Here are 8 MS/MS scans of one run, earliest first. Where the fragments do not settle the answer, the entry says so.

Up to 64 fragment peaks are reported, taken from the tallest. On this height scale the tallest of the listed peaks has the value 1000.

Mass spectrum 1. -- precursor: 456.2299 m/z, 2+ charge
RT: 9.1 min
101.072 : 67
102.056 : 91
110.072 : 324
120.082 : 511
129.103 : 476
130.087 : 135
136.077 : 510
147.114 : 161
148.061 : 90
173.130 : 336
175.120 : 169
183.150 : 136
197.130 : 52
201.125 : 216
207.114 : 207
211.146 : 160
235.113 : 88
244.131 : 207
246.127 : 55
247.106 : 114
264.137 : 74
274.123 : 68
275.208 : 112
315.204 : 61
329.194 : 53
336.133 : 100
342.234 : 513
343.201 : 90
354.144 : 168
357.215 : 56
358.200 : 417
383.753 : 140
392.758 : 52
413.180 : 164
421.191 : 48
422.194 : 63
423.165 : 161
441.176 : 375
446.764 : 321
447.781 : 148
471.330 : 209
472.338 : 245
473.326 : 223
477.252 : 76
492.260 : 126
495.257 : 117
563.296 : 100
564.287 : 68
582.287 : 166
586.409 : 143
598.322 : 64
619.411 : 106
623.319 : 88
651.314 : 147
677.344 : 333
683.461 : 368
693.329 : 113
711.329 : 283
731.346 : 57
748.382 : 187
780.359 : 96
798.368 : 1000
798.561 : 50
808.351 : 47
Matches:
1. LSESHPIE [confident]
Protein: Bacterial regulatory proteins, tetR family (DEACI_3333, A0A8S0WQJ0) | Measured neutral mass: 910.445 Da
Explained peaks: 148.061 y1 | 358.200 y3 | 495.257 y4 | 582.287 y5 | 711.329 y6 | 798.368 y7 | 201.125 b2 | 651.314 b6 | 477.252 y4-18 | 564.287 y5-18 | 693.329 y6-18 | 780.359 y7-18 | 173.130 a2 | 623.319 a6 | 336.133 int(ESH-18) | 354.144 int(ESH) | 441.176 int(SESH) | 102.056 immonium E | 110.072 immonium H

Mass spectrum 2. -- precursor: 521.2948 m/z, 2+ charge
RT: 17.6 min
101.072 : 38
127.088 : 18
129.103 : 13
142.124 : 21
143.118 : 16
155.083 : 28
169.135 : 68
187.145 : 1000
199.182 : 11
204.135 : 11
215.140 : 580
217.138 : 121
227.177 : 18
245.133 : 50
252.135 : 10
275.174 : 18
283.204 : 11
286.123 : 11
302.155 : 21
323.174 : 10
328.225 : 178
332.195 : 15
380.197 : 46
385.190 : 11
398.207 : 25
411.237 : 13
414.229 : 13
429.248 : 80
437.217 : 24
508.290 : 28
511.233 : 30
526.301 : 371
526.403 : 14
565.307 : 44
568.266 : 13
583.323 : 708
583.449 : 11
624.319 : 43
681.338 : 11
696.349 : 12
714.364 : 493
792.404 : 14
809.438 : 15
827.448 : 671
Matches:
1. TILMGPPGAGK [confident]
Protein: Adenylate kinase (adk, A0A8S0WEI5) | Measured neutral mass: 1040.575 Da
Explained peaks: 204.135 y2 | 275.174 y3 | 332.195 y4 | 429.248 y5 | 526.301 y6 | 583.323 y7 | 714.364 y8 | 827.448 y9 | 414.229 y9^2 | 215.140 b2 | 328.225 b3 | 129.103 y1-18 | 187.145 a2 | 127.088 int(GP-28) | 155.083 int(GP) | 199.182 int(IL-28) | 217.138 int(LM-28) | 227.177 int(IL) | 245.133 int(LM) | 252.135 int(GPP) | 286.123 int(MGP) | 302.155 int(LMG) | 323.174 int(PPGA) | 380.197 int(PPGAG)

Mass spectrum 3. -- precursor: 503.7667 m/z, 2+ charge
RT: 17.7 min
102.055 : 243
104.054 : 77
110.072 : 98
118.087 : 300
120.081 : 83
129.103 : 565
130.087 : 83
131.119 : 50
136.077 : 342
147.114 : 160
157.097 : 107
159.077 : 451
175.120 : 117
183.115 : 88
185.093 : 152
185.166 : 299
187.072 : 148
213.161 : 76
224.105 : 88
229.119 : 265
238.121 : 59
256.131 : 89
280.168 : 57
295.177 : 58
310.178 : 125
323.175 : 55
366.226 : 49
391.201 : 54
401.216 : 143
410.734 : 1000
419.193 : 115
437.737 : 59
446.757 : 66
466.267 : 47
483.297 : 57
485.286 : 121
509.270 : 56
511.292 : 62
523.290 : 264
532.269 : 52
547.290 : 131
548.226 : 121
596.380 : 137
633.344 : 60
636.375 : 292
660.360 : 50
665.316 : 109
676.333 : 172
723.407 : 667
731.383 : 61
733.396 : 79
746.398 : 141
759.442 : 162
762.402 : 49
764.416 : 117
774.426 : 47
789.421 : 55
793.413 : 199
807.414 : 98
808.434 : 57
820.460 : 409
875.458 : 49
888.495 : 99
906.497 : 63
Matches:
1. DAPSLGGVYK [confident]
Protein: Nicotinate phosphoribosyltransferase (DEACI_0507, A0A8S0Y237) | Measured neutral mass: 1005.519 Da
Explained peaks: 147.114 y1 | 310.178 y2 | 466.267 y4 | 523.290 y5 | 636.375 y6 | 723.407 y7 | 820.460 y8 | 410.734 y8^2 | 187.072 b2 | 129.103 y1-18 | 130.087 y1-17 | 437.737 y9-17^2 | 159.077 a2 | 256.131 a3 | 157.097 int(GV) | 185.093 int(PS) | 511.292 int(PSLGGV) | 136.077 immonium Y

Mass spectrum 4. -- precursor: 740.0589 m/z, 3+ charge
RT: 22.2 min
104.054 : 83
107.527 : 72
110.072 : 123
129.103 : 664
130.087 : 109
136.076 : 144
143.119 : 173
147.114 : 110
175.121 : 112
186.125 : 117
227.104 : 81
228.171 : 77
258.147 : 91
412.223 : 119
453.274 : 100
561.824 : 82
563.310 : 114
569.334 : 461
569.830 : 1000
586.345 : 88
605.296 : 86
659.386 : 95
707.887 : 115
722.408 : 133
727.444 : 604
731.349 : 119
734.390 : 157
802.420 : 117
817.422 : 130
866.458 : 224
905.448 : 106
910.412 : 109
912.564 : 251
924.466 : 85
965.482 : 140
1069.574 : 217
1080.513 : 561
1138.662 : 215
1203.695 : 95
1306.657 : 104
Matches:
1. GLGMKVESYDPEGKPLLEQK [fairly confident]
Protein: Acetoacetate-CoA ligase/acetate-CoA ligase (DEACI_0118, A0A8S0WDS1) | Measured neutral mass: 2217.155 Da
Explained peaks: 147.114 y1 | 727.444 y6 | 912.564 y8 | 1138.662 y10 | 569.830 y10^2 | 866.458 y15^2 | 586.345 b6 | 802.420 b8 | 965.482 b9 | 1080.513 b10 | 129.103 y1-18 | 130.087 y1-17 | 258.147 y2-17 | 143.119 a2 | 734.390 prec-17^3 | 186.125 int(GK) | 227.104 int(PE) | 228.171 int(KV) | 412.223 int(PEGK) | 453.274 int(PLLE) | 104.054 immonium M | 136.076 immonium Y

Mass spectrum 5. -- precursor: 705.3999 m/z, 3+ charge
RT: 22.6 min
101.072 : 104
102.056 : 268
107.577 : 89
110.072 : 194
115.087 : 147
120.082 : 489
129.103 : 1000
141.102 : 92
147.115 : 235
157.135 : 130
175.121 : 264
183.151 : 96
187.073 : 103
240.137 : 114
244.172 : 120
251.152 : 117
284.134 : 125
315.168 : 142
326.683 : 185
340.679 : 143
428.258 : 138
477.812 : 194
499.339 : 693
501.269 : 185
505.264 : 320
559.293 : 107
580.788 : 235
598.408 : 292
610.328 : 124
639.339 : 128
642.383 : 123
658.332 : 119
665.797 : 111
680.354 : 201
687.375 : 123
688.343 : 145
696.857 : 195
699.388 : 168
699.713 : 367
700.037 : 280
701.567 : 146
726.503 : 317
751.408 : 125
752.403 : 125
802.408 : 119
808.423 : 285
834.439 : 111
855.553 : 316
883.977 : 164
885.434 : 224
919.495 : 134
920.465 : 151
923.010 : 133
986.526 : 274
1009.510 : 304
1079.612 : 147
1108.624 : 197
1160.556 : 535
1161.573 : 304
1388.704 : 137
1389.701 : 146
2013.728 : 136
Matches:
1. LRLEEEFGGEVEKVPVKR [fairly confident]
Protein: PrkA serine protein kinase C-terminal domain (DEACI_1900, A0A8S0XBH5) | Measured neutral mass: 2113.178 Da
Explained peaks: 175.121 y1 | 499.339 y4 | 598.408 y5 | 726.503 y6 | 855.553 y7 | 477.812 y8^2 | 1160.556 b10 | 580.788 b10^2 | 808.423 b14^2 | 752.403 b6-18 | 699.388 prec-18^3 | 102.056 immonium E | 120.082 immonium F

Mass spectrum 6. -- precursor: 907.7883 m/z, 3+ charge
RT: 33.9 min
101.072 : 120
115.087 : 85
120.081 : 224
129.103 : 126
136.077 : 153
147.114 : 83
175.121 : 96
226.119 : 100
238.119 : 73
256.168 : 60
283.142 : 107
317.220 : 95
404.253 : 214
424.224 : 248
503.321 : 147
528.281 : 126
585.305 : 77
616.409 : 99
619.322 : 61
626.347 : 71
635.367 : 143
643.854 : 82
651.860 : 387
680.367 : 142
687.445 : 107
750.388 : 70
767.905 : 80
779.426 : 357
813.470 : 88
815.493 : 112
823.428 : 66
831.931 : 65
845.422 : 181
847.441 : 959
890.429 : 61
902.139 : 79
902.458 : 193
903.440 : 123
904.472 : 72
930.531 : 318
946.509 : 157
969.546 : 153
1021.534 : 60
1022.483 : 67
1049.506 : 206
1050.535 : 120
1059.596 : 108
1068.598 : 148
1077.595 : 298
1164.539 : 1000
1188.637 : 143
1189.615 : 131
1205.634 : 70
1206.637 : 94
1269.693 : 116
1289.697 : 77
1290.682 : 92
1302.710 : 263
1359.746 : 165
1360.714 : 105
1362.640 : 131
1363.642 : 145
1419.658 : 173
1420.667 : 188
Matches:
1. LREEGPYGFDPTGPQFDQAIVSGLK [fairly confident]
Protein: Catalytic LigB subunit of aromatic ring-opening dioxygenase (DEACI_1292, A0A8S0W7D9) | Measured neutral mass: 2720.343 Da
Explained peaks: 147.114 y1 | 317.220 y3 | 404.253 y4 | 503.321 y5 | 616.409 y6 | 687.445 y7 | 815.493 y8 | 930.531 y9 | 1077.595 y10 | 1302.710 y12 | 651.860 y12^2 | 1359.746 y13 | 680.367 y13^2 | 779.426 y15^2 | 528.281 b4 | 585.305 b5 | 845.422 b7 | 1049.506 b9 | 1164.539 b10 | 1362.640 b12 | 1419.658 b13 | 129.103 y1-18 | 1059.596 y10-18 | 1188.637 y11-17 | 226.119 int(PQ) | 283.142 int(GPQ) | 101.072 immonium Q | 120.081 immonium F | 136.077 immonium Y | 1363.642 b12 isotope | 1420.667 b13 isotope
Further peaks fit a co-eluting peptide: EIARPFVGVVNSYTELVPGHMHLR, charge 3, m/z 907.82; its peaks: 175.121 y1 | 750.388 y6 | 813.470 b7 | 847.441 y7 | 946.509 y8

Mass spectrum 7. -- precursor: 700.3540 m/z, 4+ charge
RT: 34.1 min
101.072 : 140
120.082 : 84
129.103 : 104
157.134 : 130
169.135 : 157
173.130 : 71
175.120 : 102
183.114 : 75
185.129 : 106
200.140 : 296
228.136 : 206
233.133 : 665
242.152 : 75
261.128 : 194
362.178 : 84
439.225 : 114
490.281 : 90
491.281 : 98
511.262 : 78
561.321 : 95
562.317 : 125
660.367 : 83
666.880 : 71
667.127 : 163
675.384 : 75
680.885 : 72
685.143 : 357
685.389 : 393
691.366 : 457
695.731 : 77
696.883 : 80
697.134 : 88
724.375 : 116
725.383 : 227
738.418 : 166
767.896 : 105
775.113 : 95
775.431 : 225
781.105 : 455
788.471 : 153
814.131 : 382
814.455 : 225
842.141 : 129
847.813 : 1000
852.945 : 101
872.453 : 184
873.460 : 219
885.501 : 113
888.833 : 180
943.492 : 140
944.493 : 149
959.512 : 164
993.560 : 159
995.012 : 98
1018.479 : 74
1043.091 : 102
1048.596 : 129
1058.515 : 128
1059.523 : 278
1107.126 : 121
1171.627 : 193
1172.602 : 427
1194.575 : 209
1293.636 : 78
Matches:
1. NPHYFMKDQYGQQLPYLAGITWK [tentative]
Measured neutral mass: 2797.387 Da
Explained peaks: 675.384 y6 | 788.471 y7 | 1048.596 y9 | 129.103 y1-18 | 101.072 immonium Q | 120.082 immonium F

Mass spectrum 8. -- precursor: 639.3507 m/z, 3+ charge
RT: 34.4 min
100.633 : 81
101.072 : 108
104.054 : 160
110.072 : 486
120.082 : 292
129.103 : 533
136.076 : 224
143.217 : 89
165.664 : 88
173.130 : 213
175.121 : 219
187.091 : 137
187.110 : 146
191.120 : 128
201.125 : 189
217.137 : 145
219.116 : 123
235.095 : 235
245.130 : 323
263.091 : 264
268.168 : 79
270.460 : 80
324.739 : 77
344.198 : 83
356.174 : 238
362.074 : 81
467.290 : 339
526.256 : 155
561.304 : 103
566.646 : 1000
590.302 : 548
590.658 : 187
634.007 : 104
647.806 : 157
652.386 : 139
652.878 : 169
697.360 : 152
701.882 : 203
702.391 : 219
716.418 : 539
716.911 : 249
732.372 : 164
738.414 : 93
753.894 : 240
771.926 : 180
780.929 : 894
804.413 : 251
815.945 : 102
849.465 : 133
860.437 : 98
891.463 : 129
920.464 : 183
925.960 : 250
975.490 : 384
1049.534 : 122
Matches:
1. FAHEQALADFLTAAVRR [fairly confident]
Protein: DNA mismatch repair protein MutL (mutL, A0A8S0Y3C2) | Measured neutral mass: 1915.030 Da
Explained peaks: 175.121 y1 | 467.290 y8^2 | 652.386 y12^2 | 716.418 y13^2 | 780.929 y14^2 | 849.465 y15^2 | 566.646 y15^3 | 219.116 b2 | 356.174 b3 | 771.926 y14-18^2 | 191.120 a2 | 101.072 immonium Q | 110.072 immonium H | 120.082 immonium F

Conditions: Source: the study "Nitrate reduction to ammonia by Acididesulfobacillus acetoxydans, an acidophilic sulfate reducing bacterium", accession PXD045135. Source species: Acididesulfobacillus acetoxydans. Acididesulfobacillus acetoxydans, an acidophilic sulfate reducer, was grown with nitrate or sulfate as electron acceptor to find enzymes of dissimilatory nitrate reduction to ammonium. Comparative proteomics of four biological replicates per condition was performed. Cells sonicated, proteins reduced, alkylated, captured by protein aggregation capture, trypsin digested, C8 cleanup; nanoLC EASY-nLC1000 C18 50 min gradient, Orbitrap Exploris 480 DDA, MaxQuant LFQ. Experimental condition: strain: DSM 29876; material: cells; medium: anoxic basal medium with glycerol and yeast extract; time: mid-exponential phase; treatment: nitrate as electron acceptor (20 mM nitrate). Cleavage enzyme: trypsin. Note that the data were acquired on Orbitrap Exploris 480 with HCD fragmentation.